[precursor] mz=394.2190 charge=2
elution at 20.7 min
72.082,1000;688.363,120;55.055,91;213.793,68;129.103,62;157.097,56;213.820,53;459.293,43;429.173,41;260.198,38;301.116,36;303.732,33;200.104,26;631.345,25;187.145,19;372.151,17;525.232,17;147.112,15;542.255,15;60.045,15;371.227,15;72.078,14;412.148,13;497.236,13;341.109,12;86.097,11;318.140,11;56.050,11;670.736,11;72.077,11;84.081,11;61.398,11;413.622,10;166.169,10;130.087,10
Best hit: VGGDAQIK (prob. 99%)
Calculated mass: 786.4236 Da
Mass error: -0.2 ppm
Intensity explained: 76%
Cleavages seen: 5 of 7
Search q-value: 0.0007
Residues whose order the peaks leave open: G3-D4, A5-Q6
Assigned peaks:
72.082,1000 "V immonium";688.363,120 "y7";55.055,91 "unknown";213.793,68 "unknown";129.103,62 "a2";157.097,56 "b2";213.820,53 "unknown";459.293,43 "y4";429.173,41 "unknown";260.198,38 "y2";301.116,36 "GGDA internal";303.732,33 "unknown";200.104,26 "AQ internal";631.345,25 "y6";187.145,19 "unknown";372.151,17 "GDAQ internal";525.232,17 "unknown";147.112,15 "y1";542.255,15 "unknown";60.045,15 "unknown";371.227,15 "y3-17";72.078,14 "unknown";412.148,13 "unknown";497.236,13 "unknown";341.109,12 "unknown";86.097,11 "L/I immonium";318.140,11 "unknown";56.050,11 "unknown";670.736,11 "unknown";72.077,11 "unknown";84.081,11 "K-17 immonium";61.398,11 "unknown";413.622,10 "unknown";166.169,10 "unknown";130.087,10 "y1-17"

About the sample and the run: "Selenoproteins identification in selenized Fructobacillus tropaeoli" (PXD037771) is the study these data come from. The sample was obtained from Fructobacillus tropaeoli. Conditions of this sample: strain: CRL 2034; material: cell-free extract; medium: MRSf; time: 24 h growth; extract: size-exclusion chromatography selenium peak fraction, trypsin digest. Proteins were cut into peptides with trypsin. The instrument was Q Exactive HF, and the fragmentation method was HCD.